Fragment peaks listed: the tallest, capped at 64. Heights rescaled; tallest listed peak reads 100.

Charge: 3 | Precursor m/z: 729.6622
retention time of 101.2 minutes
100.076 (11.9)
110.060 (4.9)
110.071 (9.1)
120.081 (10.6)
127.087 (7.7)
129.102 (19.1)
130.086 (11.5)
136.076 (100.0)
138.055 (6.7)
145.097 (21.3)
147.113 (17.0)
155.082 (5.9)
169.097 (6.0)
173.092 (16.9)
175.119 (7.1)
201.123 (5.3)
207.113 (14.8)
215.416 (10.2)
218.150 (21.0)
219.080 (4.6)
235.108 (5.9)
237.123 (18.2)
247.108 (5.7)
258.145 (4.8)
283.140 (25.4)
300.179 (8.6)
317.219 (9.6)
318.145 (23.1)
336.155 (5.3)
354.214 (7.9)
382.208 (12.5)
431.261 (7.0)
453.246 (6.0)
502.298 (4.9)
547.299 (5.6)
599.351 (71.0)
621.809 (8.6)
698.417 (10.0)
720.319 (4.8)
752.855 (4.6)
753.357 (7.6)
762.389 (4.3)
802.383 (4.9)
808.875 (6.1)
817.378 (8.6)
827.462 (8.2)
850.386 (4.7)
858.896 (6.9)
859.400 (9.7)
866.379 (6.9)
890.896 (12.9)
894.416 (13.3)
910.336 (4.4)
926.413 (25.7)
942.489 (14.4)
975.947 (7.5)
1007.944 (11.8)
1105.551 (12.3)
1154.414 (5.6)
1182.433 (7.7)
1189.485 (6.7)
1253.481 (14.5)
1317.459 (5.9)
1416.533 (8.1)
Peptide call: ATYAM[+15.9949]EFDHYDEVPANVAK
Estimated confidence: 0.99
Could also be: none close
PTMs: oxidation on M5
Elemental formula: C97H139N23O33S
Precursor mass error: +1.0 ppm
Share of listed intensity explained: 77%
Cleavages seen: 16 of 18
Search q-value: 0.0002
Neutral mass: 2185.965 Da
Peak annotations: 110.071 [imm H]; 120.081 [imm F]; 129.102 [y1-H2O]; 130.086 [y1-NH3]; 136.076 [imm Y]; 145.097 [a2]; 147.113 [y1]; 155.082 [b2-H2O]; 169.097 [int. PA]; 173.092 [b2]; 201.123 [y2-NH3]; 207.113 [int. YA-CO]; 218.150 [y2]; 219.080 [int. AM[+15.9949]]; 235.108 [int. YA]; 283.140 [int. PAN]; 300.179 [y6(2+)]; 317.219 [y3]; 318.145 [b3-H2O]; 336.155 [b3]; 382.208 [int. VPAN]; 431.261 [y4]; 453.246 [int. PANVA]; 502.298 [y5]; 599.351 [y6]; 621.809 [y11(2+)]; 698.417 [y7]; 752.855 [y13(2+)]; 753.357 [y13(2+)+i]; 817.378 [y14(2+)]; 827.462 [y8]; 858.896 [y15-CH4SO(2+)]; 859.400 [y15-CH4SO(2+)+i]; 890.896 [y15(2+)]; 894.416 [y16-CH4SO(2+)]; 926.413 [y16(2+)]; 942.489 [y9]; 975.947 [y17-CH4SO(2+)]; 1007.944 [y17(2+)]; 1105.551 [y10]

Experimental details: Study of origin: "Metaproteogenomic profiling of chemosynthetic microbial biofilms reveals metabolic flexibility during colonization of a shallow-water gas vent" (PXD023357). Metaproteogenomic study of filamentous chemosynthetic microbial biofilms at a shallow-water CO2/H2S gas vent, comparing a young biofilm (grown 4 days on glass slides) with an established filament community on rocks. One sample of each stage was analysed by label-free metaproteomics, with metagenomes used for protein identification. Sample conditions: organism: microbial mat metagenome (Epsilon- and Gammaproteobacteria); material: filamentous microbial biofilm; setting: shallow-water marine gas vent, about 3 m depth; extract: total protein, Laemmli buffer and urea, in-gel trypsin digest; method: label-free nanoLC-MS/MS, C18, Q Exactive HF, data-dependent acquisition. The sample was digested using trypsin.